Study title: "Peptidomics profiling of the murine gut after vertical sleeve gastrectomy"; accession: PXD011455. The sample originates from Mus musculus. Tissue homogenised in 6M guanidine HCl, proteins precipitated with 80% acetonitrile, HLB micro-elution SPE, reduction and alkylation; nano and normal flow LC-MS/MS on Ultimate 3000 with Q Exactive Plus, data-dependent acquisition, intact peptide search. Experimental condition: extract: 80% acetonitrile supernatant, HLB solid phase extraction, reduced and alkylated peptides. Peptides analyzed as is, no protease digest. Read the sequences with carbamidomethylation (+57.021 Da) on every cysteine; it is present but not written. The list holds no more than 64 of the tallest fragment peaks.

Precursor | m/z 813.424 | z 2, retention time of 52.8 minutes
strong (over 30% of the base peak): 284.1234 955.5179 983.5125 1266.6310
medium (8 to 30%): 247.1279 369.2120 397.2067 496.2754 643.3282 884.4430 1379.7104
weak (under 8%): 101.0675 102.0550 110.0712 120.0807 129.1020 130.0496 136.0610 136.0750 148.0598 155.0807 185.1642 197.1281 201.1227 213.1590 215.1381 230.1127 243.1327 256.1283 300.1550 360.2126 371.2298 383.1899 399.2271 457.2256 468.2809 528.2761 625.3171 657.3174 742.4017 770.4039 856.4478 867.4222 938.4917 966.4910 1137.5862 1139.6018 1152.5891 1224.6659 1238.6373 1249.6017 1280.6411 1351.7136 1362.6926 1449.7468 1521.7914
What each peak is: 148.06: y1 +E, 247.13: y2 +V, 360.21: y3 +I, 643.33: y6 +PGE, 742.40: y7 +V, 528.28: b4, 657.32: b5 +E, 770.40: b6 +L, 884.44: b7 +N, 983.51: b8 +V, 1137.59: b10 +PG, 1266.63: b11 +E, 1379.71: b12 +I, 130.05: y1-H2O, 625.32: y6-H2O, 867.42: b7-NH3, 966.49: b8-NH3, 1249.60: b11-NH3, 1362.69: b12-NH3, 856.45: a7, 955.52: a8, 1238.64: a11, 1351.71: a12, 155.08: internal-PG, 185.16: internal-IV-CO, 197.13: internal-VP, 213.16: internal-IV, 215.14: internal-EL-CO, 243.13: internal-EL, 284.12: internal-PGE, 300.16: internal-GEI, 383.19: internal-VPGE, 397.21: internal-PGEI, 496.28: internal-PGEIV, 102.06: immonium E
Candidates, best first:
1) RELEELNVPGEIVE (secure)
Modified residues: none
Bond coverage: 9 of 13
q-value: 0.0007
Protein match: Beta-casein (CSN2, P02666)
Taxon: Bos taurus
Precursor neutral mass: 1624.833 Da